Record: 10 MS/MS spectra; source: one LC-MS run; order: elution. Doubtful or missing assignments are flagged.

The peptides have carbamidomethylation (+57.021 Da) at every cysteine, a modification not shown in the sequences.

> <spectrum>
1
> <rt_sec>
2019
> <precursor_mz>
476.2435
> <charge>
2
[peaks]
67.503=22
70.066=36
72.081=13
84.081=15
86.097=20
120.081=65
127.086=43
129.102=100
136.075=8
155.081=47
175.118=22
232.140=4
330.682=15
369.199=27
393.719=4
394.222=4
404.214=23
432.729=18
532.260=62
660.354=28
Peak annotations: 84.081 immonium K-NH3, 120.081 immonium F, 136.075 immonium Y, 175.118 y1+, 232.140 y2+, 330.682 y5++, 369.199 y3+, 404.214 y6++, 432.729 y7++, 532.260 y4+, 660.354 y5+
Shortlist:
* SGFKYHGR, probability 99%
Precursor error: +0.2 ppm; Intensity explained: 50%; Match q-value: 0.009; From protein: Large ribosomal subunit protein uL18 (rplR, Q88QL9); Protein's organism: Pseudomonas putida

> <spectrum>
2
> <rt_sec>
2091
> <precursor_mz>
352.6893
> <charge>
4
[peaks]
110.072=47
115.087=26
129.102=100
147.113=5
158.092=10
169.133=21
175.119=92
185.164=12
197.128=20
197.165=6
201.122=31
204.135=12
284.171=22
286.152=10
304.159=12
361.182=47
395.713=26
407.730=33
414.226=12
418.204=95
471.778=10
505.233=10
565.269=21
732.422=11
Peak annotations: 110.072 immonium H, 158.092 y1-NH3+, 175.119 y1+, 201.122 int(LS), 286.152 y2-H2O+, 304.159 y2+, 361.182 y3+, 395.713 b7++, 418.204 y4+, 505.233 y5+
Shortlist:
* LNHKPAELSGGER, probability 99%
Precursor error: +1.0 ppm; Intensity explained: 55%; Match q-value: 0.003; From protein: Lipoprotein-releasing system ATP-binding protein LolD (lolD, Q88KY4); Protein's organism: Pseudomonas putida

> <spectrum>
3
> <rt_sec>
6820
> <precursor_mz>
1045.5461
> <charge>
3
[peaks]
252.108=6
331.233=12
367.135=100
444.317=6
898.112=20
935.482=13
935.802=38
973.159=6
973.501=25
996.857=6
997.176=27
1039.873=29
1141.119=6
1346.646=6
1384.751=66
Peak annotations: 252.108 b3+, 331.233 y3+, 367.135 b4+, 444.317 y4+, 1039.873 precursor-NH3+++, 1141.119 y20++, 1384.751 y24++
Shortlist:
* GGHDPYKVYAAYHQAVNHKEQPTVILAK, probability 60%

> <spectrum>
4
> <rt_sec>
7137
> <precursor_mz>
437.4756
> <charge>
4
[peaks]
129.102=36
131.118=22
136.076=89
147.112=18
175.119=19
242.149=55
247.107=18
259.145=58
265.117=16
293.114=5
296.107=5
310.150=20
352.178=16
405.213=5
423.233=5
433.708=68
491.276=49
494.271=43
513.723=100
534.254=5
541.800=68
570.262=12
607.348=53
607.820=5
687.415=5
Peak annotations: 129.102 y1-H2O+, 136.076 immonium Y, 147.112 y1+, 242.149 b2+, 405.213 b3+, 491.276 y8++, 534.254 b4+, 541.800 y9++
Shortlist:
* LQYEMTADRIEHLK, probability 90%
* TAHIALLCYADGERR isolated at M+1, probability 5%
Another sequence also explains some of the peaks.
Precursor error: -2.1 ppm; Intensity explained: 41%; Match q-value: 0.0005; From protein: Lipopolysaccharide export system protein LptC (lptC, Q88P97); Protein's organism: Pseudomonas putida

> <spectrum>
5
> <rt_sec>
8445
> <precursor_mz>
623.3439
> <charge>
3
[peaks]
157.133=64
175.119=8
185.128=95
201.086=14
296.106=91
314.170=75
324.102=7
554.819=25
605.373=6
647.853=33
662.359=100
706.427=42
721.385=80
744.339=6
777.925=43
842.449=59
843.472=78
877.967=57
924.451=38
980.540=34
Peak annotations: 157.133 a2+, 175.119 y1+, 185.128 b2+, 201.086 int(AE), 314.170 b3+, 554.819 y9++, 605.373 y5+, 647.853 y11++, 706.427 y6+, 721.385 y12++, 777.925 y13++, 842.449 y14++, 843.472 y7+, 877.967 y15++, 980.540 y8+
Shortlist:
* IAELFADKHHTLFLGR, probability 99%
Precursor error: -0.3 ppm; Intensity explained: 75%; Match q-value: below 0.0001; From protein: Glutamine--fructose-6-phosphate aminotransferase [isomerizing] (glmS, Q88BX8); Protein's organism: Pseudomonas putida

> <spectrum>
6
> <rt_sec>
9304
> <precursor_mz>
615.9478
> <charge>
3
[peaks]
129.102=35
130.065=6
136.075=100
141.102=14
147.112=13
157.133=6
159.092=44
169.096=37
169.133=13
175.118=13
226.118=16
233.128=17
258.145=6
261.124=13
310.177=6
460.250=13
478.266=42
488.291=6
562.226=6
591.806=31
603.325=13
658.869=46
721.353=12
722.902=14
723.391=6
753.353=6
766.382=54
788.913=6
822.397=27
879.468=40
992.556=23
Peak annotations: 129.102 y1-H2O+, 136.075 immonium Y, 147.112 y1+, 159.092 immonium W, 310.177 y2+, 478.266 y4+, 562.226 int(PYWD), 721.353 y6+, 822.397 y7+
Shortlist:
* IGYPYWDETENPAYK, probability 90%
Precursor error: -2.3 ppm; Intensity explained: 42%; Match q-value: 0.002; From protein: L-threonine dehydratase (ilvA-II, Q88CN1); Protein's organism: Pseudomonas putida

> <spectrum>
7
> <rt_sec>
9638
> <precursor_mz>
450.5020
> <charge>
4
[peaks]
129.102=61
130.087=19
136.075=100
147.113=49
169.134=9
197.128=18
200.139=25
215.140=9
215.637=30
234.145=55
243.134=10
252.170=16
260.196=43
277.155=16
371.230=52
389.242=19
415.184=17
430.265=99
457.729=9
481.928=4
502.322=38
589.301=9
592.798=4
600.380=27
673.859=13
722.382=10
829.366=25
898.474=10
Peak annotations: 129.102 y1-H2O+, 130.087 y1-NH3+, 147.113 y1+, 200.139 a2+, 260.196 y2+, 371.230 y3-H2O+, 389.242 y3+, 481.928 y13+++, 502.322 y4+, 592.798 b11++, 673.859 y12++, 722.382 y13++
Shortlist:
* NIKPFGGHEFGLIEIK, probability 90%
Precursor error: +0.6 ppm; Intensity explained: 42%; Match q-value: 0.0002; From protein: Acylneuraminate cytidylyltransferase (PP_1790, Q88LY6); Protein's organism: Pseudomonas putida

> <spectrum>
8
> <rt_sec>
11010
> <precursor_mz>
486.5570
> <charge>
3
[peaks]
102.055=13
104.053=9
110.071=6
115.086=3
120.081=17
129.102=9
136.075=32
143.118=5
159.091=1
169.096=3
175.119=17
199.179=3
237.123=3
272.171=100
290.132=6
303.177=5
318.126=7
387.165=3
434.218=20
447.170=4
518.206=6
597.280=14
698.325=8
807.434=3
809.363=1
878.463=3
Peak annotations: 102.055 immonium E, 104.053 immonium M, 136.075 immonium Y, 159.091 immonium W, 175.119 y1+, 290.132 a2+, 303.177 y2+, 318.126 b2+, 387.165 int(WEA), 434.218 y3+, 447.170 b3+, 518.206 b4+, 597.280 y4+, 698.325 y5+, 809.363 y6-H2O+
Shortlist:
* MWEAIETYMQR, probability 99%
Precursor error: +0.9 ppm; Intensity explained: 49%; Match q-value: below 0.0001; From protein: aconitate hydratase (acnA-II, Q88KF4); Protein's organism: Pseudomonas putida

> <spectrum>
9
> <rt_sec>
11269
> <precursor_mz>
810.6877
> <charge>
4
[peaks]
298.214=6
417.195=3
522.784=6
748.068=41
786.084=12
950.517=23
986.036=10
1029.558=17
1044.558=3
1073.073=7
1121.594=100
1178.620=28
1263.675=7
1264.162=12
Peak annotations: 298.214 b3+, 417.195 int(LTSD), 522.784 y9++, 748.068 y21+++, 786.084 y22+++, 950.517 y17++, 986.036 y18++, 1029.558 y19++, 1044.558 y9+, 1073.073 y20++, 1121.594 y21++, 1178.620 y22++, 1263.675 y24++
Shortlist:
* AILTSDLGLNPSSAGTTIRVPMPALTEETRK, probability 90%
Precursor error: -0.4 ppm; Intensity explained: 96%; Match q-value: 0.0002; From protein: Ribosome-recycling factor (frr, Q88MH7); Protein's organism: Pseudomonas putida

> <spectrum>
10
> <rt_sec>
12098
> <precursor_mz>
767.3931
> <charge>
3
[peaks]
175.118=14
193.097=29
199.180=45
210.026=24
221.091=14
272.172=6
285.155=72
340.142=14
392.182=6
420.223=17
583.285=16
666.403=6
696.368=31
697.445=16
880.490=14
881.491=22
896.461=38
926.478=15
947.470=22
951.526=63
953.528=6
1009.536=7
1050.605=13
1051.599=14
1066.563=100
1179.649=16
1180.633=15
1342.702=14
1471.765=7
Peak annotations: 175.118 y1+, 285.155 b3+, 392.182 int(VEY), 666.403 y6+, 896.461 y8+, 1009.536 y9+, 1066.563 y10+, 1179.649 y11+, 1342.702 y12+, 1471.765 y13+
Shortlist:
* GVQMLNSVEYLGIDDAGLHIR, probability 90%
Precursor error: -2.4 ppm; Intensity explained: 42%; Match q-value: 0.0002; From protein: 2,4-dienoyl-CoA reductase (fadH, Q88LC7); Protein's organism: Pseudomonas putida

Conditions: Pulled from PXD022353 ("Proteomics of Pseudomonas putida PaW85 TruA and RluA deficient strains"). The sample is from Pseudomonas putida KT2440. Experimental condition: strain: PaW85 (KT2440 isogenic); material: whole cells; genotype: wild type; medium: M9 glucose + casamino acids; time: mid-log phase. Digest: trypsin. Spectra from LTQ Orbitrap XL.